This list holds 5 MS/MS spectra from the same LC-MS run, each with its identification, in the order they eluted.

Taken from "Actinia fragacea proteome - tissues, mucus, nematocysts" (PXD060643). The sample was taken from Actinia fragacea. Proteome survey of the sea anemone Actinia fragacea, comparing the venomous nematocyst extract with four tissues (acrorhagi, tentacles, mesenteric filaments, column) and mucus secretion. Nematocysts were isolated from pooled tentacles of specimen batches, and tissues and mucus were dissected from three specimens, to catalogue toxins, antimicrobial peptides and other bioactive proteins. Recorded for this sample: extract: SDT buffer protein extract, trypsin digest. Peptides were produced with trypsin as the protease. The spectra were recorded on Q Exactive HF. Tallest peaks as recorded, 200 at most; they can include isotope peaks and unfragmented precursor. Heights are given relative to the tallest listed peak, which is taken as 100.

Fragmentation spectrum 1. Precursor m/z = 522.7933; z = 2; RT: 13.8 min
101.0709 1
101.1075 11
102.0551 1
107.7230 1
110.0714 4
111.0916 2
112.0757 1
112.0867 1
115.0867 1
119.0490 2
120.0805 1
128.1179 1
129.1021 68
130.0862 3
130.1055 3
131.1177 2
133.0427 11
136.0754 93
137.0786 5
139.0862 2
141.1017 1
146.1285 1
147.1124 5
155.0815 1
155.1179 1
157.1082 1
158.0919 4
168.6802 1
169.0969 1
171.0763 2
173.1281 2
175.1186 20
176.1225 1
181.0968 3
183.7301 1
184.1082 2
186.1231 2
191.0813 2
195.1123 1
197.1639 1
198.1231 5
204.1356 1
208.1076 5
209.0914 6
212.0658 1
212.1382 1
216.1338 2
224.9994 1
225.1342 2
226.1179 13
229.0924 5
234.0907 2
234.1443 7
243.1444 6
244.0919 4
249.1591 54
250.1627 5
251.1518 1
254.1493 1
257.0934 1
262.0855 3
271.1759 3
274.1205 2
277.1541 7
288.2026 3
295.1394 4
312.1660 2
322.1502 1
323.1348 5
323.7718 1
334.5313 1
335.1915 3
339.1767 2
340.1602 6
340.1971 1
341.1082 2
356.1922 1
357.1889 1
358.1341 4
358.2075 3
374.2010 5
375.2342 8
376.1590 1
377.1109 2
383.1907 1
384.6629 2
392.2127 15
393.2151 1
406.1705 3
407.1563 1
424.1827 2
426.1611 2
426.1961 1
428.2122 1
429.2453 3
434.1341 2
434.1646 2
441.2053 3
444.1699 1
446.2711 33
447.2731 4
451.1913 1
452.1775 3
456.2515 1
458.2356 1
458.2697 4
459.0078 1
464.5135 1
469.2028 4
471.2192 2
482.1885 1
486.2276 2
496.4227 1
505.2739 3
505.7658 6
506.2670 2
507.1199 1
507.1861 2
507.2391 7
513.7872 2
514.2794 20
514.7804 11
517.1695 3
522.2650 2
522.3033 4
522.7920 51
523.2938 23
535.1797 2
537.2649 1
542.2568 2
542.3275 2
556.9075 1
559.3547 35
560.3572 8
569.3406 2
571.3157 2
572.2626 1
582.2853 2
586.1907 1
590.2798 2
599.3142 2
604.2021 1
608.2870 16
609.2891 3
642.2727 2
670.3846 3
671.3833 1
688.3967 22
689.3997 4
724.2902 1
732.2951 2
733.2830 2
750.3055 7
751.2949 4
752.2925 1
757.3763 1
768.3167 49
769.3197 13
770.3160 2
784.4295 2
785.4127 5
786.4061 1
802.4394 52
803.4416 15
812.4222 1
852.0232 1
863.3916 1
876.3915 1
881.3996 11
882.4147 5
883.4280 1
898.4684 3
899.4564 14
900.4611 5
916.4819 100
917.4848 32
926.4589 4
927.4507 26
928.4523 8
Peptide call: KNNEIASLR, almost certain
Chemical formula: C43H77N15O15
What each peak is: 101.1075 a1, 102.0551 immonium E, 112.0867 immonium R-NH3, 157.1082 y1-H2O, 158.0919 y1-NH3, 175.1186 y1, 176.1225 y1 isotope, 225.1342 b2-H2O, 226.1179 b2-NH3, 229.0924 internal NN, 243.1444 b2, 244.0919 internal NE, 271.1759 y2-NH3, 288.2026 y2, 339.1767 b3-H2O, 340.1602 b3-NH3, 357.1889 b3, 358.1341 internal NNE, 358.2075 y3-NH3, 375.2342 y3, 428.2122 internal NEIA, 429.2453 y4-NH3, 446.2711 y4, 447.2731 y4 isotope, 458.2356 a4, 469.2028 b4-NH3, 471.2192 internal NNEI, 486.2276 b4, 513.7872 parent-H2O(2+), 514.2794 parent-NH3(2+), 514.7804 parent-NH3(2+) isotope, 522.7920 parent(2+), 523.2938 parent(2+) isotope, 542.3275 y5-NH3, 559.3547 y5, 560.3572 y5 isotope, 571.3157 a5, 582.2853 b5-NH3, 599.3142 b5, 670.3846 y6-H2O, 671.3833 y6-H2O isotope, 688.3967 y6, 689.3997 y6 isotope, 757.3763 b7, 784.4295 y7-H2O, 785.4127 y7-NH3, 802.4394 y7, 803.4416 y7 isotope, 898.4684 y8-H2O, 899.4564 y8-NH3, 900.4611 y8-NH3 isotope, 916.4819 y8, 917.4848 y8 isotope

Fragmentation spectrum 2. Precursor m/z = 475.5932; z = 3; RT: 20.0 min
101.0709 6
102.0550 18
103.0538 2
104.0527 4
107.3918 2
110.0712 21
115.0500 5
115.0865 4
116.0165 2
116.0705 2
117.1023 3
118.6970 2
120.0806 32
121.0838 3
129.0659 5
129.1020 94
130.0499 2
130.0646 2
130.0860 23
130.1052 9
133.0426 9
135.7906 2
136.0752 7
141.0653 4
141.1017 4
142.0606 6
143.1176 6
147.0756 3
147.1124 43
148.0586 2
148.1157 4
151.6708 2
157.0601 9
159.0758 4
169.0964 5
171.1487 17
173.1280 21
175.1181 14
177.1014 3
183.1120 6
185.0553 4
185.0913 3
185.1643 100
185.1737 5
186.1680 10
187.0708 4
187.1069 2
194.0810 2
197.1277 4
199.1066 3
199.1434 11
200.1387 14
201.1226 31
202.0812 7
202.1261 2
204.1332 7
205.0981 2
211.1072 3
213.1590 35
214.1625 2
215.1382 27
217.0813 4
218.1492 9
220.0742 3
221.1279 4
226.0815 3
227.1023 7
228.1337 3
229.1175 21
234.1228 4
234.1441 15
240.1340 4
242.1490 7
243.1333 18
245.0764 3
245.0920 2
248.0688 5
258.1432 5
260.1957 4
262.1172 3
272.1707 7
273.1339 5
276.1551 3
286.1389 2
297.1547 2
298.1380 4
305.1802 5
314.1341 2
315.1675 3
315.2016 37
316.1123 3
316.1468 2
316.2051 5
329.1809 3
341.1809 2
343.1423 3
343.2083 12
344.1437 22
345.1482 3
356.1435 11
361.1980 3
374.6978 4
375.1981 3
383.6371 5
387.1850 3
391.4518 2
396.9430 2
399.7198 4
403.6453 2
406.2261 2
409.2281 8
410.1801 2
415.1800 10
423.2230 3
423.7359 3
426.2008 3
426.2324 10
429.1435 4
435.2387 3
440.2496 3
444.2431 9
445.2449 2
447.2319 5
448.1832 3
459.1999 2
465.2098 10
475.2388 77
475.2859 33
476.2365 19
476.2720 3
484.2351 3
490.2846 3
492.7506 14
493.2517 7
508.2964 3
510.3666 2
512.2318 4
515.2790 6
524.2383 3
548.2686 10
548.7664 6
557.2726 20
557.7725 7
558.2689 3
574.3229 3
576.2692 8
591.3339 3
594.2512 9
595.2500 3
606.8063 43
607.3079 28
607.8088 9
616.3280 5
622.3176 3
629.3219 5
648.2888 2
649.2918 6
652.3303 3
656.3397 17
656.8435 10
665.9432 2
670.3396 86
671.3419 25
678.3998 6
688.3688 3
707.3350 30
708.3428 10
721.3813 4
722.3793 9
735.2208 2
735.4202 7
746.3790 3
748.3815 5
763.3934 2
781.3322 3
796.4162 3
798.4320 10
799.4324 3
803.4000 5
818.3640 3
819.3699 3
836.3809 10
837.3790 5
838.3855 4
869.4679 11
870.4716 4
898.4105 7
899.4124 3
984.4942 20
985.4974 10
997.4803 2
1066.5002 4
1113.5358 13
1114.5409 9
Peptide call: IVVEDAKPEEPAK, almost certain
Chemical formula: C63H105N15O22
What each peak is: 102.0550 immonium E, 129.1020 y1-H2O, 130.0860 y1-NH3, 141.1017 internal PA-CO, 147.1124 y1, 148.1157 y1 isotope, 159.0758 internal DA-CO, 169.0964 internal PA, 171.1487 internal VV-CO, 185.1643 a2, 186.1680 a2 isotope, 187.0708 internal DA, 199.1066 internal PE-CO, 199.1434 internal VV, 200.1387 y2-H2O, 201.1226 y2-NH3, 202.1261 y2-NH3 isotope, 211.1072 internal VE-H2O, 213.1590 b2, 214.1625 b2 isotope, 217.0813 internal ED-CO, 218.1492 y2, 227.1023 internal PE, 229.1175 internal VE, 245.0764 internal ED, 298.1380 internal EPA, 315.1675 internal DAK, 315.2016 y3, 316.1123 internal EDA, 316.2051 y3 isotope, 344.1437 internal VED, 345.1482 internal VED isotope, 356.1435 internal PEE, 399.7198 y7(2+), 415.1800 internal VEDA, 426.2324 y4-H2O, 435.2387 y8(2+), 444.2431 y4, 445.2449 y4 isotope, 484.2351 y9-NH3(2+), 492.7506 y9(2+), 493.2517 y9(2+) isotope, 548.2686 y10-H2O(2+), 548.7664 y10-H2O(2+) isotope, 557.2726 y10(2+), 557.7725 y10(2+) isotope, 558.2689 y10(2+) 2nd isotope, 606.8063 y11(2+), 607.3079 y11(2+) isotope, 607.8088 y11(2+) 2nd isotope, 652.3303 y6-H2O, 656.3397 y12(2+), 656.8435 y12(2+) isotope, 670.3396 y6, 671.3419 y6 isotope, 798.4320 y7, 799.4324 y7 isotope, 869.4679 y8, 870.4716 y8 isotope, 984.4942 y9, 985.4974 y9 isotope, 1113.5358 y10, 1114.5409 y10 isotope

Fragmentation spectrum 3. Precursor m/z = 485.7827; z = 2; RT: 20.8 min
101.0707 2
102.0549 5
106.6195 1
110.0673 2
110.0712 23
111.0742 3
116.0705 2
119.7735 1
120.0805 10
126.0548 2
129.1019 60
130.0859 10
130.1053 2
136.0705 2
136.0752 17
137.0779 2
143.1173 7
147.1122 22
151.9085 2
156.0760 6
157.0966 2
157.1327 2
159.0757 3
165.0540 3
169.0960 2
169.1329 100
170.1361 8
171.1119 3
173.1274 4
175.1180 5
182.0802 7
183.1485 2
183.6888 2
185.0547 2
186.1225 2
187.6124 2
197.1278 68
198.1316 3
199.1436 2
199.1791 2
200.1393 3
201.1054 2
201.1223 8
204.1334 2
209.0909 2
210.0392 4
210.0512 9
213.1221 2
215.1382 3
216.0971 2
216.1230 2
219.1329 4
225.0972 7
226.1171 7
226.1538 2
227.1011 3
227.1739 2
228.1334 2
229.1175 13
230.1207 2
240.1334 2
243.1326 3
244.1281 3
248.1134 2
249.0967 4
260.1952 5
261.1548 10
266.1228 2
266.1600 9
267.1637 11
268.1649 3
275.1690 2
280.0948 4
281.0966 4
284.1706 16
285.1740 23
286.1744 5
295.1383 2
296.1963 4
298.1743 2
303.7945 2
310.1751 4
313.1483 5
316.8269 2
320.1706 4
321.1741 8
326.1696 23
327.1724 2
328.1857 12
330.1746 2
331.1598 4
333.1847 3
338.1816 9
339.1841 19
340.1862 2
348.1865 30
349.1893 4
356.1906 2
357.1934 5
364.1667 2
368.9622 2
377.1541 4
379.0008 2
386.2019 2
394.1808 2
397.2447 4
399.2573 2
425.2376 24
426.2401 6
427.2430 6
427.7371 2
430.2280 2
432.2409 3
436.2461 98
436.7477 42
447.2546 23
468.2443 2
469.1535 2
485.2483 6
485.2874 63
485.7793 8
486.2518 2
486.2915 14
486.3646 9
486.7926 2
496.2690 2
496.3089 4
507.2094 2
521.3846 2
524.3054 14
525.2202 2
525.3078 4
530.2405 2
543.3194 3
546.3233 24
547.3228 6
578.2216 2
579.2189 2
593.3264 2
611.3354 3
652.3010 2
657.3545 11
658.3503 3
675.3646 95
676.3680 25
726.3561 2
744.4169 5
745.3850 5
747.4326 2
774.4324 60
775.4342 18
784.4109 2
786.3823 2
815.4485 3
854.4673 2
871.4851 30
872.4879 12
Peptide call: VPVEVVSNK, almost certain
Chemical formula: C43H75N11O14
What each peak is: 102.0549 immonium E, 129.1019 y1-H2O, 130.0859 y1-NH3, 130.1053 y1-H2O isotope, 147.1122 y1, 169.1329 a2, 170.1361 a2 isotope, 197.1278 b2, 198.1316 b2 isotope, 199.1436 internal VV, 201.1223 internal VE-CO, 229.1175 internal VE, 230.1207 internal VE isotope, 244.1281 y2-NH3, 261.1548 y2, 268.1649 internal VVS-H2O, 286.1744 internal VVS, 296.1963 b3, 310.1751 internal VEV-H2O, 326.1696 internal PVE, 327.1724 internal PVE isotope, 328.1857 internal VEV, 330.1746 y3-H2O, 331.1598 y3-NH3, 348.1865 y3, 349.1893 y3 isotope, 397.2447 a4, 425.2376 b4, 426.2401 b4 isotope, 427.2430 y8-H2O(2+), 427.7371 y8-NH3(2+), 430.2280 y4-NH3, 436.2461 y8(2+), 436.7477 y8(2+) isotope, 447.2546 y4, 485.7793 parent(2+), 496.3089 a5, 524.3054 b5, 525.3078 b5 isotope, 546.3233 y5, 547.3228 y5 isotope, 611.3354 internal PVEVVS, 657.3545 y6-H2O, 675.3646 y6, 676.3680 y6 isotope, 774.4324 y7, 775.4342 y7 isotope, 871.4851 y8, 872.4879 y8 isotope

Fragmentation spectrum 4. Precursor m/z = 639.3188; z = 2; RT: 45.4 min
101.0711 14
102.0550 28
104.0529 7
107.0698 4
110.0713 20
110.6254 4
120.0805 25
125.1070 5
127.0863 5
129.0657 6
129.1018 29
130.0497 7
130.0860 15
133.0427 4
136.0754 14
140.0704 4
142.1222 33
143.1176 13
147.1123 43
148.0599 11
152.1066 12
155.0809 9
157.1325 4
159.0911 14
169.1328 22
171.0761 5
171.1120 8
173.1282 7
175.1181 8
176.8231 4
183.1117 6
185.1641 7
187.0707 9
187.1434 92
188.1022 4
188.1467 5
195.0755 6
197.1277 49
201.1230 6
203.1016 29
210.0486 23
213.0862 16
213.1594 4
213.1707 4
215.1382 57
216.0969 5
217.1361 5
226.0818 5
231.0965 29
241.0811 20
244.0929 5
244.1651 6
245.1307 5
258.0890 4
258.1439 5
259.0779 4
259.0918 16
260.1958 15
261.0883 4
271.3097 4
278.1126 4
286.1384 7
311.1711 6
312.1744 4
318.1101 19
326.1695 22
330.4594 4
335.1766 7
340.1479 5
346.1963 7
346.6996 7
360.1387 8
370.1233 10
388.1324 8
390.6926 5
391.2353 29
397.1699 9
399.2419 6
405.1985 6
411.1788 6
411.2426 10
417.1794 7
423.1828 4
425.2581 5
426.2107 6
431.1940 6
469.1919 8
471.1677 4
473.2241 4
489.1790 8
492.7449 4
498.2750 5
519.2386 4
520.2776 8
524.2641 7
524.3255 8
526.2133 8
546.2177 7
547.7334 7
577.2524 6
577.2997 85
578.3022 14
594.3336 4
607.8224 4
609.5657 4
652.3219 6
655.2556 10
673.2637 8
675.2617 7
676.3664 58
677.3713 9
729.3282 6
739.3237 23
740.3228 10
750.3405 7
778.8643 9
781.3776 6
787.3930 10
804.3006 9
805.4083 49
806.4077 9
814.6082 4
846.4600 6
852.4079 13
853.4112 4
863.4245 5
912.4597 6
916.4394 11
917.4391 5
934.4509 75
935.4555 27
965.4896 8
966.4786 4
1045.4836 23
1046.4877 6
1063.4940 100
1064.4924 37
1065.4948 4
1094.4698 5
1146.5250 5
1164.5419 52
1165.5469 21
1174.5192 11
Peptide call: LTEEEVGEMIK, almost certain
Chemical formula: C54H92N12O21S
What each peak is: 102.0550 immonium E, 104.0529 immonium M, 129.1018 y1-H2O, 130.0860 y1-NH3, 147.1123 y1, 187.0707 internal GE, 187.1434 a2, 188.1467 a2 isotope, 197.1277 b2-H2O, 203.1016 internal TE-CO, 213.0862 internal TE-H2O, 215.1382 b2, 217.1361 internal MI-CO, 231.0965 internal TE, 241.0811 internal EE-H2O, 245.1307 internal MI, 259.0918 internal EE, 260.1958 y2, 261.0883 internal EM, 286.1384 internal EVG, 318.1101 internal GEM, 326.1695 b3-H2O, 360.1387 internal TEE, 370.1233 internal EEE-H2O, 388.1324 internal EEE, 391.2353 y3, 417.1794 internal VGEM, 431.1940 internal GEMI, 473.2241 b4, 489.1790 internal TEEE, 520.2776 y4, 577.2997 y5, 578.3022 y5 isotope, 676.3664 y6, 677.3713 y6 isotope, 787.3930 y7-H2O, 805.4083 y7, 806.4077 y7 isotope, 916.4394 y8-H2O, 917.4391 y8-H2O isotope, 934.4509 y8, 935.4555 y8 isotope, 1045.4836 y9-H2O, 1046.4877 y9-H2O isotope, 1063.4940 y9, 1064.4924 y9 isotope, 1065.4948 y9 2nd isotope, 1146.5250 y10-H2O, 1164.5419 y10, 1165.5469 y10 isotope

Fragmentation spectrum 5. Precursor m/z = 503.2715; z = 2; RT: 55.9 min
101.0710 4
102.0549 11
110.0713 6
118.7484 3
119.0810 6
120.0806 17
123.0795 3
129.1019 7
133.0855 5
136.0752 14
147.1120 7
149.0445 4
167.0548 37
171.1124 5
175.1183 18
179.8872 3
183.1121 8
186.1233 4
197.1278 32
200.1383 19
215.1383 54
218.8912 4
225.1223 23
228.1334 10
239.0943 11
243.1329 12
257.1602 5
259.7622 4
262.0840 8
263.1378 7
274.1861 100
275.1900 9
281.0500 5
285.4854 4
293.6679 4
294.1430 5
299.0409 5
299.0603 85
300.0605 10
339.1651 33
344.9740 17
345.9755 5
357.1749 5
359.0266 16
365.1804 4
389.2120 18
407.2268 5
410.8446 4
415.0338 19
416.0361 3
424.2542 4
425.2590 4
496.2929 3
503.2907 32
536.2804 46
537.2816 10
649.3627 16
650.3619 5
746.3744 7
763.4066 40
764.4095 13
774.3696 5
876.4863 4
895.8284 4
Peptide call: ELNIFDVR, almost certain
Chemical formula: C45H72N12O14
What each peak is: 102.0549 a1, 120.0806 immonium F, 175.1183 y1, 200.1383 internal LN-CO, 215.1383 a2, 225.1223 b2-H2O, 228.1334 internal LN, 243.1329 b2, 257.1602 y2-NH3, 274.1861 y2, 275.1900 y2 isotope, 339.1651 b3-H2O, 357.1749 b3, 389.2120 y3, 536.2804 y4, 537.2816 y4 isotope, 649.3627 y5, 650.3619 y5 isotope, 746.3744 y6-NH3, 763.4066 y6, 764.4095 y6 isotope, 876.4863 y7